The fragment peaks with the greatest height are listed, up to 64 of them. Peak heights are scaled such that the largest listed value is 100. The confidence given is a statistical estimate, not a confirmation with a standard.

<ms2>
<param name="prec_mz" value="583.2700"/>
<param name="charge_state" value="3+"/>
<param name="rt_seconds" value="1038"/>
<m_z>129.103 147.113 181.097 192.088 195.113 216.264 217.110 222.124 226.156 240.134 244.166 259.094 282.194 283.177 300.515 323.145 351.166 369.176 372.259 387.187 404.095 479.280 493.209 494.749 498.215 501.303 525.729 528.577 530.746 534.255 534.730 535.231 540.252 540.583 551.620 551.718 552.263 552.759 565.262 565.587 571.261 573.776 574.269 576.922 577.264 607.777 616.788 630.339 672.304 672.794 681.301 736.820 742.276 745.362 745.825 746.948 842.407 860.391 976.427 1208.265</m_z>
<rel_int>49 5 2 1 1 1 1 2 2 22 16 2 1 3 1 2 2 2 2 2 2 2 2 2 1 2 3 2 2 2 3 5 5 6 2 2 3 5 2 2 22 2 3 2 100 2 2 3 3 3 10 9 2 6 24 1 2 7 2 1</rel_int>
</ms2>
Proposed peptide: EKEEEDKDDEEKPK
Conf.: high
Runners-up: none
Elemental formula: C71H114N18O33
Theoretical neutral mass: 1746.7796 Da
What each peak is: 129.103 = y1-H2O | 147.113 = y1 | 226.156 = y2-H2O | 240.134 = b2-H2O | 244.166 = y2 | 259.094 = internal EE | 323.145 = b5²⁺ | 369.176 = b3-H2O | 372.259 = y3 | 387.187 = b3 | 493.209 = b8-H2O²⁺ | 494.749 = y8²⁺ | 498.215 = b4-H2O | 501.303 = y4 | 540.252 = y13³⁺ | 540.583 = y13³⁺+i | 552.263 = y9²⁺ | 577.264 = prec-H2O³⁺ | 607.777 = y10-H2O²⁺ | 616.788 = y10²⁺ | 630.339 = y5 | 672.304 = y11-H2O²⁺ | 672.794 = y11-NH3²⁺ | 681.301 = y11²⁺ | 736.820 = y12-H2O²⁺ | 742.276 = b6-H2O | 745.362 = y6 | 745.825 = y12²⁺ | 860.391 = y7

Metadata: The biological material was derived from Homo sapiens. Which fragmentation method? HCD.